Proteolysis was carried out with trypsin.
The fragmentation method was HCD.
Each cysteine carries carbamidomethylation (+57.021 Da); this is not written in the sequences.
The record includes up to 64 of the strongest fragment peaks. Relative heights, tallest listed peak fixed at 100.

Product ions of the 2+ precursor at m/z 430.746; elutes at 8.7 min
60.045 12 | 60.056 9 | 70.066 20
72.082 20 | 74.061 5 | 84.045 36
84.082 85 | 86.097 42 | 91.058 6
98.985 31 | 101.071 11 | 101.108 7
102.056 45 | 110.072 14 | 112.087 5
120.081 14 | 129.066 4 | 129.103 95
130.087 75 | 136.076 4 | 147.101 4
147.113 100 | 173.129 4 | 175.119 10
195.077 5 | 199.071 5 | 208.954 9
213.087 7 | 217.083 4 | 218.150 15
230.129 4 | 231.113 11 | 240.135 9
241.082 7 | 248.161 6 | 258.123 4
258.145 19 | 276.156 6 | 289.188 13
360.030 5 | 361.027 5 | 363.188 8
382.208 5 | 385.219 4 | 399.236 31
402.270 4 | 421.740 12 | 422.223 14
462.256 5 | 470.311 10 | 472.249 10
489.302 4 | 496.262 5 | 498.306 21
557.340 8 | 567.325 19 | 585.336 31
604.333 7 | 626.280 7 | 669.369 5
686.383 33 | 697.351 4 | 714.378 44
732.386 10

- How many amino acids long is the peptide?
  It contains 7 residues.

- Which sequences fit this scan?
  RLEVSEK, probability 0.95

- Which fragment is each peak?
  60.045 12 [S immonium] | 60.056 9 [none] | 70.066 20 [none]
72.082 20 [V immonium] | 74.061 5 [none] | 84.045 36 [E-H2O immonium]
84.082 85 [K-NH3 immonium] | 86.097 42 [L/I immonium] | 91.058 6 [none]
98.985 31 [none] | 101.071 11 [none] | 101.108 7 [K immonium]
102.056 45 [E immonium] | 110.072 14 [none] | 112.087 5 [R-NH3 immonium]
120.081 14 [none] | 129.066 4 [none] | 129.103 95 [y1-H2O]
130.087 75 [y1-NH3] | 136.076 4 [none] | 147.101 4 [none]
147.113 100 [y1] | 173.129 4 [none] | 175.119 10 [none]
195.077 5 [none] | 199.071 5 [int SE-H2O] | 208.954 9 [none]
213.087 7 [none] | 217.083 4 [int SE] | 218.150 15 [none]
230.129 4 [none] | 231.113 11 [none] | 240.135 9 [none]
241.082 7 [none] | 248.161 6 [none] | 258.123 4 [none]
258.145 19 [y2-H2O] | 276.156 6 [y2] | 289.188 13 [none]
360.030 5 [none] | 361.027 5 [none] | 363.188 8 [y3]
382.208 5 [b3-NH3] | 385.219 4 [none] | 399.236 31 [b3]
402.270 4 [none] | 421.740 12 [precursor-H2O^2+] | 422.223 14 [none]
462.256 5 [y4] | 470.311 10 [a4] | 472.249 10 [none]
489.302 4 [none] | 496.262 5 [none] | 498.306 21 [b4]
557.340 8 [a5] | 567.325 19 [b5-H2O] | 585.336 31 [b5]
604.333 7 [none] | 626.280 7 [none] | 669.369 5 [none]
686.383 33 [a6] | 697.351 4 [b6-NH3] | 714.378 44 [b6]
732.386 10 [none]

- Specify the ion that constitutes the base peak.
  m/z 147.113 is labelled y1, which refers to the last residue (K), charge 1+.

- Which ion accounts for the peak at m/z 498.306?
  m/z 498.306 is due to b4, that is, the first 4 residues (RLEV), charge 1+.